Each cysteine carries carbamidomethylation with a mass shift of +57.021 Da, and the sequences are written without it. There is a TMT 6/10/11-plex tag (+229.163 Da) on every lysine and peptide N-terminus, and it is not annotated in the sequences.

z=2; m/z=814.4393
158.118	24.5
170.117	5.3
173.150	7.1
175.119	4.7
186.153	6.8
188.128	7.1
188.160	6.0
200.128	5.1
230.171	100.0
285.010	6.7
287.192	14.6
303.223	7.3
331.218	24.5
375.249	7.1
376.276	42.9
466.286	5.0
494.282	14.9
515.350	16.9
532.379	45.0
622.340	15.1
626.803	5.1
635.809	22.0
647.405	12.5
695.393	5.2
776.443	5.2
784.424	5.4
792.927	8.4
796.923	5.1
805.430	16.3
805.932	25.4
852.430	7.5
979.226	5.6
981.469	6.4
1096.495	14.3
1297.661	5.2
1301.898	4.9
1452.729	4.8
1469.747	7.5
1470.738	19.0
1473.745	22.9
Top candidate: TYQTEEDRK [99%]
Formula: C64[13C]8H116N16[15N]2O24; Error: +1.3 ppm; Intensity explained: 64%; Measured neutral mass: 1626.864 Da; Termini: one end was not made by the enzyme; Order taken from the database: T4-E5
Fragment assignments: {"230.171": "tag ion", "303.223": "a1", "331.218": "b1", "376.276": "y1", "466.286": "a2", "494.282": "b2", "515.350": "y2-NH3", "532.379": "y2", "622.340": "b3", "626.803": "b8++", "647.405": "y3", "776.443": "y4", "805.430": "precursor-H2O++", "805.932": "precursor-NH3++", "852.430": "b5", "981.469": "b6", "1096.495": "b7", "1297.661": "y8"}

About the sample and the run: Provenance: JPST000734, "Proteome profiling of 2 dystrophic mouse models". The sample was sourced from Mus musculus. Sample conditions: strain: C57BL/6 background; material: tibialis anterior muscle; health: mixed: healthy and Duchenne muscular dystrophy models; time: 80 weeks of age; multiplexed genotypes: wild type, mdx, mdx52 (3 mice each); fraction: IEF fraction 64. The proteins were cleaved with trypsin. The instrument in this experiment was Q Exactive; ions were fragmented by HCD.